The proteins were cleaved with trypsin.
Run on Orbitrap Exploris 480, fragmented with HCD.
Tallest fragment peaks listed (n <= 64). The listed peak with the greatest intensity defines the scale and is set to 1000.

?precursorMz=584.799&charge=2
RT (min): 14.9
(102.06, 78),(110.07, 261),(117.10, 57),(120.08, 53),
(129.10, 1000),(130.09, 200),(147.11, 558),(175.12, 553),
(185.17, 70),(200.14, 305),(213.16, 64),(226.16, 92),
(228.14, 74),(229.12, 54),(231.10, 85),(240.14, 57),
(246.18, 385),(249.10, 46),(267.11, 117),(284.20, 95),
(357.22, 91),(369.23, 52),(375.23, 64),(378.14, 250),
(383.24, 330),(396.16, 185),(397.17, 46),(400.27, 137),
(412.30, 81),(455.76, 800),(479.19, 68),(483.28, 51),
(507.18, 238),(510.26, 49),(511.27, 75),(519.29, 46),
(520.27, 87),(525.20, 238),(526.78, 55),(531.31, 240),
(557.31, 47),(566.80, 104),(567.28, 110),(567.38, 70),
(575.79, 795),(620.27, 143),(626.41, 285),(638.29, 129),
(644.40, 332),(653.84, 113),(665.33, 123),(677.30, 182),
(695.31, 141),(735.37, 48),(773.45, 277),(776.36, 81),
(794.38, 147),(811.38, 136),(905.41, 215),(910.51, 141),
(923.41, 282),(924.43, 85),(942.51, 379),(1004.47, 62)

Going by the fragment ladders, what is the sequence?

Neutral mass 1167.583 Da (precursor m/z 584.799, 2+).

y series, reading in from the C-terminus, initial value water plus a proton (19.018):
y1 147.11: +128.09 = K
y2 246.18: +99.07 = V
y3 375.23: +129.05 = E
y5 531.31: +156.08 = possibly G + V
y6 644.40: +113.09 = L/I
y7 773.45: +129.05 = E
y8 910.51: +137.06 = H
Delta (MH+ - last y): 258.08 = perhaps E + E

b series read N-terminus first; origin at a proton (1.007):
b? 396.16: +395.15 = residues not identified by this step
b? 525.20: +129.04 = E
b? 638.29: +113.09 = L/I
b? 695.31: +57.02 = G
b? 794.38: +99.07 = V
b? 923.41: +129.03 = E
Subtracting water and the last b ion from MH+: 227.17 = possibly K + V

Result: <258.08>HELGVEVK, incomplete where a mass is shown. Each L may be isoleucine.

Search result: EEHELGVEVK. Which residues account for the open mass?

EE weighs 258.085, for the gap of 258.08.
The whole peptide comes to 1167.577 Da, against 1167.583 measured.

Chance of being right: 99%
Assignments:
- 147.11: y1
- 246.18: y2
- 375.23: y3
- 531.31: y5
- 644.40: y6
- 773.45: y7
- 910.51: y8
- 455.76: y8 2+
- 520.27: y9 2+
- 396.16: b3
- 525.20: b4
- 638.29: b5
- 695.31: b6
- 794.38: b7
- 923.41: b8
- 129.10: y1-H2O
- 130.09: y1-NH3
- 357.22: y3-H2O
- 511.27: y9-H2O 2+
- 378.14: b3-H2O
- 507.18: b4-H2O
- 620.27: b5-H2O
- 677.30: b6-H2O
- 776.36: b7-H2O
- 905.41: b8-H2O
- 1004.47: b9-H2O
- 102.06: a1
- 231.10: a2
- 575.79: p-H2O 2+
- 229.12: internal-VE
- 249.10: internal-EH-H2O
- 267.11: internal-EH
- 110.07: imm H